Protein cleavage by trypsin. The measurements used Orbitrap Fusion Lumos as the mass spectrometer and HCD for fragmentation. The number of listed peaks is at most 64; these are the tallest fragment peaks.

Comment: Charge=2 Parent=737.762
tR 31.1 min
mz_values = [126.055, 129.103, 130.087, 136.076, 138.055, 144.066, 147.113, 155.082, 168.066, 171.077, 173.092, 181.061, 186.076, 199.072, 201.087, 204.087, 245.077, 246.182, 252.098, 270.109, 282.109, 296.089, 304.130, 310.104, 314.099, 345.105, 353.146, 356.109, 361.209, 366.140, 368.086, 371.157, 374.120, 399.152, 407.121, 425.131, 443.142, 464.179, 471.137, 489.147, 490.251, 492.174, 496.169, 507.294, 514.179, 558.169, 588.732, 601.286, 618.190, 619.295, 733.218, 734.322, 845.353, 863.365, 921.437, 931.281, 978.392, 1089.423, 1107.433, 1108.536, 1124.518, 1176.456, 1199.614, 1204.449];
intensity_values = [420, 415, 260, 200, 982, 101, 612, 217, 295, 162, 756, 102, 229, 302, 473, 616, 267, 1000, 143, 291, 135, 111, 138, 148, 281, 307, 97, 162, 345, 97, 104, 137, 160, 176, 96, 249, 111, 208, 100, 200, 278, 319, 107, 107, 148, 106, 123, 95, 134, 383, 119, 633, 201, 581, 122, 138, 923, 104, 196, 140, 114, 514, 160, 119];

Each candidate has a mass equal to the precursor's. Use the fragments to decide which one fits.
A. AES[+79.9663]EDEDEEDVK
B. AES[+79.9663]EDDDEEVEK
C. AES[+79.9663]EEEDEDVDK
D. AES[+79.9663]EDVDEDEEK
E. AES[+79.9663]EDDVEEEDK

A, which is AES[+79.9663]EDEDEEDVK. Matching the b and y ions to the spectrum gives 11 for A, 6 for B, 6 for C, 6 for D and 6 for E.

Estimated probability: 0.99
Peak identities:
246.182  y2
978.392  y8
173.092  a2
734.322  y6
147.113  y1
863.365  y7
1176.456  y10-H3PO4
201.087  b2
129.103  y1-H2O
619.295  y5
361.209  y3
270.109  b3-H3PO4
490.251  y4
245.077  ED internal
130.087  y1-NH3
845.353  y7-H2O
489.147  EDED internal
1107.433  y9
399.152  b4-H3PO4
356.109  EDE-H2O internal
374.120  EDE internal
514.179  b5-H3PO4
588.732  y10-H3PO4++
368.086  b3
1089.423  y9-H2O
601.286  y5-H2O